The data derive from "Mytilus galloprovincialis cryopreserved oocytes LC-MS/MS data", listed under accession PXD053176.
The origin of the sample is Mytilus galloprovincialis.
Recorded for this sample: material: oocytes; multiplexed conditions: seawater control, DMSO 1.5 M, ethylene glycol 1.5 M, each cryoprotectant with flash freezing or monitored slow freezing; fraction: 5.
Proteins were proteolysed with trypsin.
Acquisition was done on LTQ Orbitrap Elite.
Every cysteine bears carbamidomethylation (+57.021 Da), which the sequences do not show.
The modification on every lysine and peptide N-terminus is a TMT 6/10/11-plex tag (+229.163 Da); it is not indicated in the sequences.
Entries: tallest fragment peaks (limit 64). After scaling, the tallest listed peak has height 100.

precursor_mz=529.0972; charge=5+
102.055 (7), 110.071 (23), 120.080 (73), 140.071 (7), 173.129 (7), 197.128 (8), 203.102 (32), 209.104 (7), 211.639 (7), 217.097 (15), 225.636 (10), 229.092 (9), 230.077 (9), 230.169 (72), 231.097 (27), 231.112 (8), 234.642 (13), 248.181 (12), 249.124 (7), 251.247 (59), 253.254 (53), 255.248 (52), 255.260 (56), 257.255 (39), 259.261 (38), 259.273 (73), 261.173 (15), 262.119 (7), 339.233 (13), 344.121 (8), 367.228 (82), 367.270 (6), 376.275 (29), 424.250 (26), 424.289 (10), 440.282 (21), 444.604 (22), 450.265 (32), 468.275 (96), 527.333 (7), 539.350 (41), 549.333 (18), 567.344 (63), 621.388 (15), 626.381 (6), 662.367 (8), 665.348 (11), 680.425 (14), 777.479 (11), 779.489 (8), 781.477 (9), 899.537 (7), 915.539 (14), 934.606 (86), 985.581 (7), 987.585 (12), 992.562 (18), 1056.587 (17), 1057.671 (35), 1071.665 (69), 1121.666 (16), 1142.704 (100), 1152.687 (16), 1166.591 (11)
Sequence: HTVITEFDNNVAHSNKK (confidence 99%)
Elemental formula: C108[13C]12H192N29[15N]3O34; Calculated mass: 2640.4592 Da; Backbone bonds with an ion: 12 of 16; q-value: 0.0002; Precursor neutral mass: 2640.450 Da; Order not shown by the fragments: E6-N10
Marked peaks:
102.055  immonium E
110.071  immonium H
120.080  immonium F
203.102  internal TE-CO
209.104  internal AH
225.636  b2-H2O++
229.092  internal NN
230.077  internal DN
230.169  intact tag
231.097  internal TE
234.642  b2++
339.233  a1
344.121  internal DNN
367.228  b1
367.270  y2++
376.275  y1
424.289  y3++
440.282  a2
450.265  b2-H2O
468.275  b2
527.333  y5-H2O++
539.350  a3
549.333  b3-H2O
567.344  b3
621.388  y7++
680.425  b4
781.477  b5
934.606  y4
1071.665  y5
1142.704  y6